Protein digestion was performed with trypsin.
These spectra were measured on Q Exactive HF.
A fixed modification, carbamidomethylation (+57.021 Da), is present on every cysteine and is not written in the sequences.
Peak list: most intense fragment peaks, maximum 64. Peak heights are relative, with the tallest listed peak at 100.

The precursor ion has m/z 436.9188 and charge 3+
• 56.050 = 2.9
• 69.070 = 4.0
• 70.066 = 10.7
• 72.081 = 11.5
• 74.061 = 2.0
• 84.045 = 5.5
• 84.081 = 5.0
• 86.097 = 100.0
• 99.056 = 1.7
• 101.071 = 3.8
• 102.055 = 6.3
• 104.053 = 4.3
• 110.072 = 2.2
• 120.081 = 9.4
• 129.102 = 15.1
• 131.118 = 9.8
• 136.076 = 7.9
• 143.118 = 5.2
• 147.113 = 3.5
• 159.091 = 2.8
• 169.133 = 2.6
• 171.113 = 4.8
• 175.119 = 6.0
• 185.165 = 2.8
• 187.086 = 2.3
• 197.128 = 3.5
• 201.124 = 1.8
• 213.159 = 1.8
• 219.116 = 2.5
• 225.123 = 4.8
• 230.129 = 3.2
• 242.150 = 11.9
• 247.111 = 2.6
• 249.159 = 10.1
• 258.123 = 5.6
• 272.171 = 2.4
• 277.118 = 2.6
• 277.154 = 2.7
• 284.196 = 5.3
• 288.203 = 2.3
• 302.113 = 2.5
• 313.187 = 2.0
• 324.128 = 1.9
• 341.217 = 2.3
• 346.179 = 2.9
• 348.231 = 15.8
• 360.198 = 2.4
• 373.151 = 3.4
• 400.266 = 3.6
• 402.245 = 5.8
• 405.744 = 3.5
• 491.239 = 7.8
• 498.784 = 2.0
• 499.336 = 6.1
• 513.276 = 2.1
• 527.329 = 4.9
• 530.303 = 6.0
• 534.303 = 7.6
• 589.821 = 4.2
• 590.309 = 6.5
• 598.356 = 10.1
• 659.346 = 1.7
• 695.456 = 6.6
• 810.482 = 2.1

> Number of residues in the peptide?
Residue count: 11.

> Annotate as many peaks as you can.
* 175.119 = y1
* 272.171 = y2
* 400.266 = y3
* 499.336 = y4
* 695.456 = y6
* 348.231 = y6²⁺
* 810.482 = y7
* 405.744 = y7²⁺
* 498.784 = y8²⁺
* 534.303 = y9²⁺
* 242.150 = b2
* 313.187 = b3
* 589.821 = y10-NH3²⁺
* 225.123 = b2-NH3
* 169.133 = int. PV-CO
* 197.128 = int. PV
* 230.129 = int. AW-CO
* 258.123 = int. AW
* 302.113 = int. WD
* 373.151 = int. AWD
* 70.066 = Imm-P
* 72.081 = Imm-V
* 84.045 = Imm-Q-NH3
* 84.081 = Imm-K-NH3
* 86.097 = Imm-L/I
* 101.071 = Imm-Q
* 159.091 = Imm-W

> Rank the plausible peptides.
IQAWDPVVKPR
Match probability: 0.99

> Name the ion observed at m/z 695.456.
Peak at m/z 695.456, assigned y6: the last 6 residues (PVVKPR), charge 1+.

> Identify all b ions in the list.
b2 and b3.

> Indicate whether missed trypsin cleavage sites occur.
There are none.